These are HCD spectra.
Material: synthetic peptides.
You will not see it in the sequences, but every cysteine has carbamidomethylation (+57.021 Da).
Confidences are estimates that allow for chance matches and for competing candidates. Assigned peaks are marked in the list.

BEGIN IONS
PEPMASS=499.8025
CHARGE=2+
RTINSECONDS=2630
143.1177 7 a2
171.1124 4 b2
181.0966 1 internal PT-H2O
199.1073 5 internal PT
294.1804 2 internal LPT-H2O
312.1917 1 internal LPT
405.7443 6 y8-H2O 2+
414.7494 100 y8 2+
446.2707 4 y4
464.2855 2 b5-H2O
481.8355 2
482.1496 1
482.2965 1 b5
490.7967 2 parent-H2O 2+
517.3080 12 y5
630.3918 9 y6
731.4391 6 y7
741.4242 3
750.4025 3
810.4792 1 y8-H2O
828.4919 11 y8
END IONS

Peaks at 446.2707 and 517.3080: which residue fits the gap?
Observed difference: 71.0373. Matching residue: alanine (A). Residue mass: 71.0371.

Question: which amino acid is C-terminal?
Arginine, i.e. R.

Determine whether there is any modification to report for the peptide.
None to report.

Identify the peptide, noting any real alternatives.
GLPTIASLAR, very high, 99%

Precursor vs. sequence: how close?
That is an error of -1.6 ppm, since the calculated m/z is 499.8033.

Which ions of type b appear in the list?
b2 and b5.